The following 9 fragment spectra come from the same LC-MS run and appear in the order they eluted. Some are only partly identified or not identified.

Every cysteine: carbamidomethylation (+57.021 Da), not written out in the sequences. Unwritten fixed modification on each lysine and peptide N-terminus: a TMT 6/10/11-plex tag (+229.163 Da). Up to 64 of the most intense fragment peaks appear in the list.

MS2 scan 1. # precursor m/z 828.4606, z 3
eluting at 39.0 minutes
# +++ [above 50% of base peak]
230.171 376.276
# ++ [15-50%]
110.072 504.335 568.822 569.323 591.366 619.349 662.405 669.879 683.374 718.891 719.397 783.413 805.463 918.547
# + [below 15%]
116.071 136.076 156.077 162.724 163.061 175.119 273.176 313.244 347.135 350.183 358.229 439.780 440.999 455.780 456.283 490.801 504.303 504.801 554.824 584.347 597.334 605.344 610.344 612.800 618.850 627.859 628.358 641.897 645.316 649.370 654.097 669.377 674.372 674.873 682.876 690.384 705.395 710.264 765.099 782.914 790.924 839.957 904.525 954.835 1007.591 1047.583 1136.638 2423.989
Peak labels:
mz,ion
136.076,Y immonium
230.171,intact tag
358.229,b1
376.276,y1
439.780,b3²⁺
504.303,b4²⁺
504.335,y2
568.822,b5²⁺
569.323,b5²⁺ M+1
591.366,y3
610.344,b6-H2O²⁺
619.349,b6²⁺
662.405,y4
674.372,y10²⁺
674.873,y10²⁺ M+1
683.374,b7²⁺
718.891,b8²⁺
719.397,b8²⁺ M+1
783.413,b9²⁺
805.463,y5
839.957,b10²⁺
918.547,y6
1007.591,b4
1047.583,y7
1136.638,b5
Interpretation: QKYEETQAELE[Methyl]ASQK (highly likely, 90%)
Share of listed intensity explained: 68%
Measured neutral mass: 2482.360 Da

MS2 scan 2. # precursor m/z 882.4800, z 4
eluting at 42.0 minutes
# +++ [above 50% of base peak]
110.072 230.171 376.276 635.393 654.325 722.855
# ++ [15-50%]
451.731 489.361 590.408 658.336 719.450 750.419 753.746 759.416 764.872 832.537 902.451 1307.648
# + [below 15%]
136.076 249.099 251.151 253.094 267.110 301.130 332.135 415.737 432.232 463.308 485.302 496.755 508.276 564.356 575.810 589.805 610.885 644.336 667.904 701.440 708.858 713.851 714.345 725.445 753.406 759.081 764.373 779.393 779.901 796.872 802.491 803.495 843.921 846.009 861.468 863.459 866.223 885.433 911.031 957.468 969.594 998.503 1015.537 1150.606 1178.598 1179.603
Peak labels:
mz,ion
110.072,H immonium
136.076,Y immonium
230.171,intact tag
249.099,int(HE-H2O)
267.110,int(HE)
301.130,int(YH)
376.276,y1
451.731,b6²⁺
463.308,y2
508.276,b7²⁺
564.356,y3
589.805,b8²⁺
610.885,y7²⁺
635.393,y4
658.336,b9²⁺
667.904,y8²⁺
713.851,b10-H2O²⁺
714.345,b10-NH3²⁺
722.855,b10²⁺
750.419,y5
802.491,y11²⁺
846.009,y12²⁺
885.433,b6-NH3
902.451,b6
998.503,b7-NH3
1015.537,b7
1150.606,a8
1178.598,b8
1179.603,b8 M+1
Interpretation: TREGNDLYHEM[Oxidation]IESGVINLKDATSK as its M+3 isotope (almost certain, 98%)
Share of listed intensity explained: 53%
Measured neutral mass: 3525.891 Da (M+3 peak)

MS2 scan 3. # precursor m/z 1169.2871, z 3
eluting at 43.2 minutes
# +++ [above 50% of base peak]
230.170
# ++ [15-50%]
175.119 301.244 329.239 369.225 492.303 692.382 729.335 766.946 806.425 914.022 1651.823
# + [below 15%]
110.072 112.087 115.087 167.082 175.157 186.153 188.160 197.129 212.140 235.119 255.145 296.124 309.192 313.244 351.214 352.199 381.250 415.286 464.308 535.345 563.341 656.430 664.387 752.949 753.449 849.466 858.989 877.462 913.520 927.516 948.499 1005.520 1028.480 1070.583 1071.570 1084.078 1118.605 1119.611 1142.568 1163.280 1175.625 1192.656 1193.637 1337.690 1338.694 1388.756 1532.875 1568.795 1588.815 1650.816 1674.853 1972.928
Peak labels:
mz,ion
110.072,H immonium
112.087,R-NH3 immonium
175.119,y1
197.129,int(PV)
230.170,intact tag
235.119,int(HP)
255.145,y2-NH3
301.244,a1
329.239,b1
351.214,y3-H2O
352.199,y3-NH3
369.225,y3
381.250,int(PVLA)
415.286,int(GK)
464.308,a2
492.303,b2
535.345,a3
563.341,b3
664.387,a4
692.382,b4
729.335,y6
766.946,b11²⁺
806.425,b5
849.466,a6
858.989,b13²⁺
877.462,b6
927.516,b14²⁺
948.499,b7
1005.520,b8
1028.480,y9
1084.078,b17²⁺
1118.605,b9
1119.611,b9 M+1
1175.625,b10
1337.690,y12
1338.694,y12 M+1
1532.875,b11
1650.816,y15
1651.823,y15 M+1
Interpretation: VYAENAAGIGKPSHPSEPVLAIDACEPPR as its M+2 isotope (almost certain, 99%)
Share of listed intensity explained: 81%
Measured neutral mass: 3504.839 Da (M+2 peak)

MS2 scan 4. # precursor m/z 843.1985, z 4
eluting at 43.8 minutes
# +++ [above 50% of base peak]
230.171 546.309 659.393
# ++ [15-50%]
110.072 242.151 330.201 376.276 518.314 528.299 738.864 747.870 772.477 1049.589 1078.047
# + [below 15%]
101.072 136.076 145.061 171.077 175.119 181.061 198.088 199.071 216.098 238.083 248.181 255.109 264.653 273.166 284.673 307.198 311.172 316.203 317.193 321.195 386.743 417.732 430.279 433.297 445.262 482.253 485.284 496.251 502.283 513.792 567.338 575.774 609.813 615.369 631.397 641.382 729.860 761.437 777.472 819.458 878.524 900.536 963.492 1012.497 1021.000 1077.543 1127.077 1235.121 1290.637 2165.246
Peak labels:
mz,ion
101.072,Q immonium
110.072,H immonium
145.061,int(SG)
175.119,y1
198.088,int(QS-H2O)
216.098,int(QS)
230.171,intact tag
242.151,int(IQ)
317.193,y3
430.279,y4
445.262,b2
518.314,a3
528.299,b3-H2O
546.309,b3
567.338,y5
631.397,a4
641.382,b4-H2O
659.393,b4
761.437,y12²⁺
772.477,b5
777.472,y7
878.524,y8
900.536,b6
963.492,y15²⁺
1012.497,y16-NH3²⁺
1021.000,y16²⁺
1049.589,y10
1077.543,y17²⁺
1078.047,y17²⁺ M+1
1127.077,y18²⁺
Interpretation: SQTIIQSGAVIDCEDKN[Deamidated]GNTPLHIAAR as its M+2 isotope (highly likely, 90%)
Share of listed intensity explained: 70%
Measured neutral mass: 3368.765 Da (M+2 peak)

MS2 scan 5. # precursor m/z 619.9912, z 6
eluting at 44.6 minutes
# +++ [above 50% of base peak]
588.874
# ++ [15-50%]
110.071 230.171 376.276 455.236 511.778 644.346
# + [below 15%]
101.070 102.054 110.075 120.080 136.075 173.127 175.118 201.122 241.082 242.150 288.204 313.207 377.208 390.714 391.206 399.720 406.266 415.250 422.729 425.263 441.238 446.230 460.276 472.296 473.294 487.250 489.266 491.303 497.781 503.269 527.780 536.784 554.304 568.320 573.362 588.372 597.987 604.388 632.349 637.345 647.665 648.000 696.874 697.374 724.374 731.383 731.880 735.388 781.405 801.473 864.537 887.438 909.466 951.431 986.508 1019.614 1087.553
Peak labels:
mz,ion
101.070,Q immonium
102.054,E immonium
110.071,H immonium
120.080,F immonium
136.075,Y immonium
175.118,y1
230.171,intact tag
288.204,y2
391.206,b5²⁺
425.263,y3
446.230,b6-H2O²⁺
455.236,b6²⁺
472.296,b2
503.269,b7-NH3²⁺
511.778,b7²⁺
554.304,y4
568.320,b8²⁺
632.349,b9²⁺
637.345,y5-CH4SO
644.346,b4
696.874,b10²⁺
697.374,b10²⁺ M+1
724.374,y6-CH4SO
731.383,b11-H2O²⁺
731.880,b11-NH3²⁺
735.388,int(FDN[Deamidated]K)
781.405,b5
887.438,y7-CH4SO
909.466,b6
951.431,y7
986.508,y8-CH4SO
1087.553,y9-CH4SO
Interpretation: LEGDHQLLQESLVFDN[Deamidated]KHTVYSM[Oxidation]EHIR as its M+1 isotope (more likely than not, 80%); alternatively LEGDHQLLQESLVFDNKHTVYSM[Oxidation]EHIR as its M+2 isotope (less likely, 5%)
A deamidated peptide is hard to tell from a heavier isotope of the unmodified one.
Measured neutral mass: 3713.904 Da (M+1 peak)

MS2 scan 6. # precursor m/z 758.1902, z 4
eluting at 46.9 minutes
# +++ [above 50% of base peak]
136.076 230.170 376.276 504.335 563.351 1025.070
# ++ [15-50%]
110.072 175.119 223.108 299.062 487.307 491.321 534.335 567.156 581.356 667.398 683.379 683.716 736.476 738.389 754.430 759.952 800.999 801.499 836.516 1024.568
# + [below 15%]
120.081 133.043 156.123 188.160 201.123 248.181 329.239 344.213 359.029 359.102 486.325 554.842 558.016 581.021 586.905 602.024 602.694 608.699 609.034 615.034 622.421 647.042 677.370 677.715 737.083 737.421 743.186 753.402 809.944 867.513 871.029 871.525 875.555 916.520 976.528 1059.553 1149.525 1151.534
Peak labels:
mz,ion
133.043,C(cam) immonium
136.076,Y immonium
201.123,int(LS)
230.170,intact tag
376.276,y1
486.325,y2-H2O
487.307,y2-NH3
491.321,b7³⁺
504.335,y2
534.335,b8³⁺
558.016,b9³⁺
586.905,b4²⁺
622.421,b5²⁺
667.398,y3
683.379,b12³⁺
683.716,b12³⁺ M+1
736.476,b7²⁺
754.430,y4
800.999,b8²⁺
801.499,b8²⁺ M+1
836.516,b9²⁺
867.513,y5
1024.568,b12²⁺
1025.070,b12²⁺ M+1
Interpretation: KKVEALDEACTDLLSYQK as its M+2 isotope (almost certain, 99%)
Share of listed intensity explained: 65%
Measured neutral mass: 3028.732 Da (M+2 peak)

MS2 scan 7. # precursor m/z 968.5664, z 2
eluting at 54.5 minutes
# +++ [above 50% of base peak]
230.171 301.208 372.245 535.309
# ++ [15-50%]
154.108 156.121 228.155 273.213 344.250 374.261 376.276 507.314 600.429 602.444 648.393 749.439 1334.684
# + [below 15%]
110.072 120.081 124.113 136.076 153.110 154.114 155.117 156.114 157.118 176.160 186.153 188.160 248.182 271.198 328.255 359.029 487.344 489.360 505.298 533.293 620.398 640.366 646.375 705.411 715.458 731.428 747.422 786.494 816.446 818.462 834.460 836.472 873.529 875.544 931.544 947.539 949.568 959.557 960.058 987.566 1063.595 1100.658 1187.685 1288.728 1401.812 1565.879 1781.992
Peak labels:
mz,ion
136.076,Y immonium
230.171,intact tag
273.213,a1
301.208,b1
344.250,a2
372.245,b2
376.276,y1
489.360,y2
507.314,a3
535.309,b3
602.444,y3
620.398,a4
648.393,b4
816.446,b6-H2O
818.462,y13²⁺
834.460,b6
875.544,y6
947.539,b7
959.557,precursor-H2O²⁺
960.058,precursor-NH3²⁺
1288.728,y10
1334.684,b11
1401.812,y11
Interpretation: AAYLQ[Deamidated]GLNSADLLK (highly likely, 95%)
Share of listed intensity explained: 59%
Measured neutral mass: 1935.118 Da

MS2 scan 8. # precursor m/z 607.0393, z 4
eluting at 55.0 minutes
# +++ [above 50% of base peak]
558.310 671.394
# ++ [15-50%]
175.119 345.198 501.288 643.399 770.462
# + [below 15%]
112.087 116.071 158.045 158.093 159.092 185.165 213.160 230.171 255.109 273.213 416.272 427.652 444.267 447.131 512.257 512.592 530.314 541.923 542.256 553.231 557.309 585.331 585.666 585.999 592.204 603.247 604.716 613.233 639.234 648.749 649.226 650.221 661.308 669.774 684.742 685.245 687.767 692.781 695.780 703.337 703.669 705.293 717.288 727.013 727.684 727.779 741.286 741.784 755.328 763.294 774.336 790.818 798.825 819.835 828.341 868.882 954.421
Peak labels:
mz,ion
112.087,R-NH3 immonium
158.093,y1-NH3
159.092,W immonium
175.119,y1
185.165,int(IV-CO)
213.160,int(IV)
230.171,intact tag
345.198,b1
416.272,a2
444.267,b2
501.288,b3
530.314,a4
558.310,b4
643.399,a5
671.394,b5
770.462,b6
819.835,y14-NH3²⁺
828.341,y14²⁺
954.421,y17-NH3²⁺
Interpretation: DVGGIVLANACGPCIGQWDR with a calcium ion in place of two protons (+37.947 Da); the site is not settled (about even, 40%); alternatively something else (about even, 60%)
Measured neutral mass: 2424.128 Da

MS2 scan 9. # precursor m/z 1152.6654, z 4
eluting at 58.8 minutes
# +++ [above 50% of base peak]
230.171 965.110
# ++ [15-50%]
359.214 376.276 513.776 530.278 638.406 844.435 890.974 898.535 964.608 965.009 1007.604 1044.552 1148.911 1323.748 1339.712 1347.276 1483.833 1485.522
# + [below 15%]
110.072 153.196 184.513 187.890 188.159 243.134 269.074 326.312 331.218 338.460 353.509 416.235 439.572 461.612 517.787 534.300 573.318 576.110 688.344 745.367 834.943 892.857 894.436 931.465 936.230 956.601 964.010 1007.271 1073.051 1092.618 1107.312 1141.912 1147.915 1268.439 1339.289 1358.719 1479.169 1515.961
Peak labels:
mz,ion
230.171,intact tag
331.218,a1
359.214,b1
376.276,y1
416.235,b2
530.278,b3
638.406,y3
688.344,b5
745.367,b6
844.435,b7
931.465,b8
964.608,y12²⁺
965.110,y12²⁺ M+1
1007.271,y22³⁺
1007.604,y22³⁺ M+1
1044.552,b9
1339.712,b12-H2O
Interpretation: EGNASGVSLLEALDTILPPTRPTDKPLRLPLQDVYK as its M+3 isotope (more likely than not, 70%); alternatively EGNASGVSLLEALDTILPPTRPTDKPLRLPLQ[Deamidated]DVYK as its M+2 isotope (less likely, 15%)
A deamidated peptide is hard to tell from a heavier isotope of the unmodified one.
Measured neutral mass: 4606.632 Da (M+3 peak)

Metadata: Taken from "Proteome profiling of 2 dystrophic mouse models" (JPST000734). The origin of the sample is Mus musculus. Sample conditions: strain: C57BL/6 background; material: tibialis anterior muscle; health: mixed: healthy and Duchenne muscular dystrophy models; time: 16 weeks of age; multiplexed genotypes: wild type, mdx, mdx52 (3 mice each); fraction: IEF fraction 72. Protease used: trypsin. Instrument used: Q Exactive. Fragmentation used: HCD.